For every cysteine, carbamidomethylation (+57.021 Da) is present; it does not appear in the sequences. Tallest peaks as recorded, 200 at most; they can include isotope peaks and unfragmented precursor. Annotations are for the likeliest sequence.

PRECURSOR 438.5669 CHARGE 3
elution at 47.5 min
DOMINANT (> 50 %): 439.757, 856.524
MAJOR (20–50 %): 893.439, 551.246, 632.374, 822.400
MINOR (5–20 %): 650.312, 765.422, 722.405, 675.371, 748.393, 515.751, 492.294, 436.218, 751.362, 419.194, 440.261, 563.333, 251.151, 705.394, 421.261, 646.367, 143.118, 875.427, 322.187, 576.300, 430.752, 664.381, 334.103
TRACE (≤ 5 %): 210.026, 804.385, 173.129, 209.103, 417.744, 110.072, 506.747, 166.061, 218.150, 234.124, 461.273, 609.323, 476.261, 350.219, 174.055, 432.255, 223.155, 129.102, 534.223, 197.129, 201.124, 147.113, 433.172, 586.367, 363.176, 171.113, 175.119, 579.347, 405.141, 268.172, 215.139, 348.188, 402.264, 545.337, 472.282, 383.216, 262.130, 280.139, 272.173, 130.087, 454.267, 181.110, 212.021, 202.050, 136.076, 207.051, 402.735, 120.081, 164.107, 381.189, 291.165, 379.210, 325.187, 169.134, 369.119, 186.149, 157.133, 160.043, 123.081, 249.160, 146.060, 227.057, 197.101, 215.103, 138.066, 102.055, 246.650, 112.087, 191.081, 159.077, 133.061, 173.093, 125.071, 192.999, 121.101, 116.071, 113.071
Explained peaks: {"110.072": "imm. H", "129.102": "y1-H2O+", "130.087": "y1-NH3+", "143.118": "a2+", "147.113": "y1+", "171.113": "b2+", "173.093": "internal AT", "181.110": "internal HA-CO", "201.124": "y2-NH3+", "209.103": "internal HA", "215.103": "internal VD", "218.150": "y2+", "223.155": "internal IH-CO", "246.650": "b5++", "251.151": "internal IH", "280.139": "internal HAA", "322.187": "internal IHA", "334.103": "internal DW(+31.99)", "350.219": "internal VIH", "381.189": "internal HAAT", "405.141": "internal DW(+31.99)A", "419.194": "y3-NH3+", "421.261": "b4+", "433.172": "internal VDW(+31.99)", "436.218": "y3+", "492.294": "b5+", "506.747": "y9-H2O++", "515.751": "y9++", "534.223": "y4-NH3+", "551.246": "y4+", "563.333": "b6+", "646.367": "b7-H2O+", "650.312": "y5+", "664.381": "b7+", "751.362": "y6+", "804.385": "y7-H2O+", "822.400": "y7+", "875.427": "y8-H2O+", "893.439": "y8+"}
Proposed peptide: AVIHAATVDW(+31.99)AK [90%]
Formula: C59H92N16O18; Theoretical neutral mass: 1312.6775 Da; Explained intensity: 43%; Backbone bonds with an ion: 10 of 11; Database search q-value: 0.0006; Observed mass: 1312.679 Da

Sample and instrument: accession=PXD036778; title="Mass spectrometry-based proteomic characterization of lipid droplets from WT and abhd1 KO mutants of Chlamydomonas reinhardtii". The sample was sourced from Chlamydomonas reinhardtii. Recorded for this sample: material: isolated lipid droplets; treatment: nitrogen starvation; genotype: wild type. Proteolysis: trypsin. Measured on Q Exactive HF.